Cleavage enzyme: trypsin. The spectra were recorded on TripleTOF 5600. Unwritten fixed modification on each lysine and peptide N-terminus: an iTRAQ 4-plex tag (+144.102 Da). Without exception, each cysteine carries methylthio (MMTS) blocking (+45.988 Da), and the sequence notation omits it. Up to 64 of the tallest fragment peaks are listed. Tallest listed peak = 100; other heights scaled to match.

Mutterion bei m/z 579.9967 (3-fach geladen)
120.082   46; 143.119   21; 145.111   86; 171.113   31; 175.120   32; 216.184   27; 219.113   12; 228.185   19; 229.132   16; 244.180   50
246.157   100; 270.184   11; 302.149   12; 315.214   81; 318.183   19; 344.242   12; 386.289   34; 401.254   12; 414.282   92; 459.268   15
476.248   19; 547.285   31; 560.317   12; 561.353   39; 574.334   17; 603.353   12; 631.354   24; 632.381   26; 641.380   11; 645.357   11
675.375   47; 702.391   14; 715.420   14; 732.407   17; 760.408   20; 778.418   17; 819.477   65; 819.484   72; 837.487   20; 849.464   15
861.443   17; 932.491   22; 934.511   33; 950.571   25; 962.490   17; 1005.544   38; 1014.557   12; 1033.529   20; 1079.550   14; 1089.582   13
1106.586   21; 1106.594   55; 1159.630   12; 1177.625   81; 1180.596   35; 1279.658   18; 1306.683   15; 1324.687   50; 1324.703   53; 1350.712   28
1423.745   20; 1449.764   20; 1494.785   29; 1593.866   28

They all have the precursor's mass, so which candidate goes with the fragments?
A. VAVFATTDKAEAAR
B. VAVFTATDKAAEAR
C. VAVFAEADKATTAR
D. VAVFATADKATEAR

Candidate D, VAVFATADKATEAR. b and y ions matched to peaks: 13 for A, 11 for B, 12 for C and 17 for D.

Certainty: 99%
Fragment annotation:
120.082 imm(F)
143.119 int AV-CO
145.111 tag ion
171.113 int AV
175.120 y1
216.184 a1
219.113 int FA
229.132 y2-NH3
244.180 b1
246.157 y2
315.214 b2
318.183 int AVF
344.242 int KA
386.289 a3
414.282 b3
459.268 int ADK
476.248 y4
547.285 y5
560.317 int TADK
561.353 b4
574.334 int KATE
632.381 b5
715.420 b6-H2O
819.484 y6
934.511 y7
1005.544 y8
1089.582 y9-NH3
1106.594 y9
1159.630 y10-H2O
1177.625 y10
1306.683 y11-H2O
1324.703 y11
1423.745 y12
1494.785 y13